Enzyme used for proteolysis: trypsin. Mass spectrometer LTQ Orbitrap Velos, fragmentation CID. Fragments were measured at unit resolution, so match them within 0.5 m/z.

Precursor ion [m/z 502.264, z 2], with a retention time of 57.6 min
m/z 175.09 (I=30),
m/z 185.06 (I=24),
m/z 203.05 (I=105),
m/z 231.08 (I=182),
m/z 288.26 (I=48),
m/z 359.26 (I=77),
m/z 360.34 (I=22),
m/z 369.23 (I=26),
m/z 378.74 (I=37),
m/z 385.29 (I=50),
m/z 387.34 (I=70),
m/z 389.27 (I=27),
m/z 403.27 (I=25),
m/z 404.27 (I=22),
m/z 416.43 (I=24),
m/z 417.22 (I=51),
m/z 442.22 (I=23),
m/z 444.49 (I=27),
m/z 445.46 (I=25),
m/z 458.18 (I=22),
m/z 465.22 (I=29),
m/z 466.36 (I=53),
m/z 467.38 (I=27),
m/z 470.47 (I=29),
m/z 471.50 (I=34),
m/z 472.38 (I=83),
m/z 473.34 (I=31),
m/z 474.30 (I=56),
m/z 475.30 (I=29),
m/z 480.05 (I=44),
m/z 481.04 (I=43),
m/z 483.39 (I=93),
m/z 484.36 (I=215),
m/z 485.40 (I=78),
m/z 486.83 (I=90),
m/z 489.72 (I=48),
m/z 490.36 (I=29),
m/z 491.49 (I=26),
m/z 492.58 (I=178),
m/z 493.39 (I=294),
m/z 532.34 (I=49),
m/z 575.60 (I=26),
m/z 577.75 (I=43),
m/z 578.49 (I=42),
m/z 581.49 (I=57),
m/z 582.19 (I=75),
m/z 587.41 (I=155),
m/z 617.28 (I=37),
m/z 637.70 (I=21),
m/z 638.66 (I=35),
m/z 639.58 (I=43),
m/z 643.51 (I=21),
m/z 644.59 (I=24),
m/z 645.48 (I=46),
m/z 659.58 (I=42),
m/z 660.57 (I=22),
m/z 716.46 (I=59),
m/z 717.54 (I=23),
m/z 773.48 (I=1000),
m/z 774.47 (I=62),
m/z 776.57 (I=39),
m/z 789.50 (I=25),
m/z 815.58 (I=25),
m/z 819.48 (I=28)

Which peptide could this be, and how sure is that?
TEWDLALR (0.99)

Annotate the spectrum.
y6+ (773.48), p-H2O++ (493.39), b2+ (231.08), y5+ (587.41), a2+ (203.05), y4+ (472.38), y3+ (359.26), y6+ isotope (774.47), b6+ (716.46), b3+ (417.22), b4+ (532.34), y2+ (288.26), y4+ isotope (473.34), y1+ (175.09), a3+ (389.27), b6+ isotope (717.54), y3+ isotope (360.34)